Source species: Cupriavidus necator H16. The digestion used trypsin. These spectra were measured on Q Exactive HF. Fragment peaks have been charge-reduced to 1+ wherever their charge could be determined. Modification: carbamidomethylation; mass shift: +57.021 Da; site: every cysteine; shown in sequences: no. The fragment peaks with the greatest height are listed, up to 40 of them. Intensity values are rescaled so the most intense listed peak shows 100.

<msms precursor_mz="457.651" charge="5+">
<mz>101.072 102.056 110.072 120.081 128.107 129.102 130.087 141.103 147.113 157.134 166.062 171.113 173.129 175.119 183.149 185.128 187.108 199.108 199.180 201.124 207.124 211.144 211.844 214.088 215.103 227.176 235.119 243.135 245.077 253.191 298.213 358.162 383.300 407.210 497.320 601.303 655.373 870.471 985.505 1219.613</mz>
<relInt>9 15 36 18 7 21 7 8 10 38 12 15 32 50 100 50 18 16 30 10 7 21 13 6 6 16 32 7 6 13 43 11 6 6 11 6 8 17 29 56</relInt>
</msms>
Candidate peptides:
1. IAIIEDVTPIPHN[Deamidated]GCRPPKR (90%)
Modified residues: deamidation on N13
Molecular formula: C100H166N30O29S
Calculated mass: 2283.2158 Da
Share of listed intensity explained: 83%
Bond coverage: 8 of 19
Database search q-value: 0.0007
Organism: Cupriavidus necator
Neutral mass: 2283.219 Da
Order taken from the database: I1-A2, I4-D6, V7-I10, P11-H12, G14-R16, P17-K19
Assignments: immonium E 102.06; immonium H 110.07; a2 157.13; internal TP-28 171.11; internal VT-28 173.13; y1 175.12; internal PI-28 183.15; b2 185.13; internal DV-28 187.11; internal TP 199.11; internal II-28 199.18; internal VT 201.12; internal PH-28 207.12; internal PI 211.14; internal DV 215.10; internal II 227.18; internal PH 235.12; internal IE 243.14; internal ED 245.08; b3 298.21; internal IED 358.16; y10(3+) 407.21; y4 497.32; b6 655.37; y7 870.47; y8 985.51; y10 1219.61